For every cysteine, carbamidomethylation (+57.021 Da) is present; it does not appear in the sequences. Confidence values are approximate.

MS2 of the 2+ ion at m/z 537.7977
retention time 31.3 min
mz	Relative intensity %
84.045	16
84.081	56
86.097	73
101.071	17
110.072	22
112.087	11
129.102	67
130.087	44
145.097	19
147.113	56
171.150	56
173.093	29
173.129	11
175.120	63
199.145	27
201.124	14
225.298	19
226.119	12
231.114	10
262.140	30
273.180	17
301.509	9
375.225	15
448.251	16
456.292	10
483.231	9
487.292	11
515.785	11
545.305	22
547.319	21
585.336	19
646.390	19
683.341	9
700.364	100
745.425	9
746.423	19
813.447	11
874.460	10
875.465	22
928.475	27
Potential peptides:
* RVSLEDLDK | 90%
PTMs: none
Elemental formula: C45H79N13O17
Monoisotopic mass: 1073.5717 Da
Precursor mass error: +8.5 ppm
Share of listed intensity explained: 52%
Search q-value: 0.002
From protein: Translation initiation factor IF-2 (infB, A0ABY6IDD9)
Residues: 806-814
Protein's organism: Streptomyces peucetius
Order not fixed by the main ion series: R1-L4
Annotated peaks:
147.11 → y1
262.14 → y2
375.23 → y3
456.29 → b4
585.34 → b5
700.36 → b6
813.45 → b7
928.48 → b8
129.10 → y1-H2O
130.09 → y1-NH3
683.34 → b6-NH3
84.05 → E-H2O immonium
84.08 → K-NH3 immonium
86.10 → L/I immonium
112.09 → R-NH3 immonium

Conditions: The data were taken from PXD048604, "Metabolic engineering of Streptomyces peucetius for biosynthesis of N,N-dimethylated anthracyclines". The analysed material came from Streptomyces peucetius subsp. caesius. The sample was digested using trypsin. Acquisition: HCD on Q Exactive HF.